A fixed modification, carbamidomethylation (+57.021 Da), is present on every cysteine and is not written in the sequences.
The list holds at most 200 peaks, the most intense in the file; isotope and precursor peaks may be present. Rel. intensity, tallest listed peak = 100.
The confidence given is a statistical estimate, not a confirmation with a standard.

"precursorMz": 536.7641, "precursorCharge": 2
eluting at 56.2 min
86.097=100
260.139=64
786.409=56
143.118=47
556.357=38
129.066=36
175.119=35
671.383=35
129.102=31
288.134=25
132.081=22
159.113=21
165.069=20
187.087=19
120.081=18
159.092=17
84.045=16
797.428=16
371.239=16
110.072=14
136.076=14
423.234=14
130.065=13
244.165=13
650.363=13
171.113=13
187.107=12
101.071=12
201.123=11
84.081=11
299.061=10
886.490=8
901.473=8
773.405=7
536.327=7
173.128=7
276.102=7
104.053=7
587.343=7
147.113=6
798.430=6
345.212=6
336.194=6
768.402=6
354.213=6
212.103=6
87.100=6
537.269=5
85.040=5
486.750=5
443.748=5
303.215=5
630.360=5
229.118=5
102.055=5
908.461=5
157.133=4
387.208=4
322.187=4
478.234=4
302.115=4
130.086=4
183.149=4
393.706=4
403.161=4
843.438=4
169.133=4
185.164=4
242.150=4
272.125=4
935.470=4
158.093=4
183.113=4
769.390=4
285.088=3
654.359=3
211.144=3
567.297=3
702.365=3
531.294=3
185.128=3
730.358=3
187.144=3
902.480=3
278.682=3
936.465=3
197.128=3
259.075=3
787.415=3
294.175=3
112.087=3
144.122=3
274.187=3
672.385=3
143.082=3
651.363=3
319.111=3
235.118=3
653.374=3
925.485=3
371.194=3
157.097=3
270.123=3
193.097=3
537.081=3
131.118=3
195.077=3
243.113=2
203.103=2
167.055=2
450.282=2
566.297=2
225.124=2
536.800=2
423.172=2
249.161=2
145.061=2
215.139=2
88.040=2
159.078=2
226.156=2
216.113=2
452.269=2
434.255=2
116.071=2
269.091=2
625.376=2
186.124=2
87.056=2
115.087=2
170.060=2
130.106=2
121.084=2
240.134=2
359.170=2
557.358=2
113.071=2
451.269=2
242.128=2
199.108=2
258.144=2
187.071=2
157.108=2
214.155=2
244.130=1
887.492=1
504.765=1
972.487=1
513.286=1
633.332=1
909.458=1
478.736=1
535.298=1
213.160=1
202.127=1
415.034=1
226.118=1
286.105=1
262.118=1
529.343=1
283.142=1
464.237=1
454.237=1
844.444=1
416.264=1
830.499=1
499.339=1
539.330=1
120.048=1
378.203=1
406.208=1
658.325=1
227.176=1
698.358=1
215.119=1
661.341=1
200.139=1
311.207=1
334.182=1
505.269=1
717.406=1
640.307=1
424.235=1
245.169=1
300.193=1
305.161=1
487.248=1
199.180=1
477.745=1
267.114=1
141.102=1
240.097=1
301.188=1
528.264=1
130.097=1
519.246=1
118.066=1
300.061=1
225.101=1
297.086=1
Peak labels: 175.119 = y1 +R, 322.187 = y2 +F, 423.234 = y3 +T, 650.363 = y5 +NI, 797.428 = y6 +F, 925.485 = y7 +Q, 276.102 = b2 +M[Oxidation]Q, 423.172 = b3 +F, 157.108 = y1-H2O, 158.093 = y1-NH3, 305.161 = y2-NH3, 406.208 = y3-NH3, 633.332 = y5-NH3, 908.461 = y7-NH3, 454.237 = y7-H2O 2+, 212.103 = b2-CH4SO, 259.075 = b2-NH3, 359.170 = b3-CH4SO, 120.048 = a1, 504.765 = prec-CH4SO 2+, 84.045 = imm. Q-NH3, 86.097 = imm. L/I, 87.056 = imm. N, 101.071 = imm. Q, 104.053 = imm. M, 112.087 = imm. R-NH3, 120.081 = imm. F, 87.100 = imm. L/I isotope, 121.084 = imm. F isotope, 424.235 = y3 isotope, 505.269 = prec-CH4SO 2+ isotope, 651.363 = y5 isotope, 798.430 = y6 isotope, 909.458 = y7-NH3 isotope
Putative peptide: M[Oxidation]QFNITFR
Match confidence: 0.99
Modifications: oxidation on M1
Formula: C48H73N13O13S
Calculated mass: 1071.5172 Da
Precursor error: -3.3 ppm
Matched intensity: 24%
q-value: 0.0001
Organism: Myxococcus xanthus
Stretches of unproven order: N4-I5

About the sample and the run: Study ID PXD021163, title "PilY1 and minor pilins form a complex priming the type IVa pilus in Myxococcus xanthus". The sample analysed here came from Myxococcus xanthus DK 1622. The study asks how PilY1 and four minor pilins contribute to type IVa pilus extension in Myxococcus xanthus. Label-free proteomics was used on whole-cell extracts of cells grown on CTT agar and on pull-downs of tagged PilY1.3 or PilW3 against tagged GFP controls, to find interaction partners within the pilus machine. Sample details: strain: DK1622 derivative. Peptides were produced with trypsin as the protease. For these measurements the instrument was Q Exactive.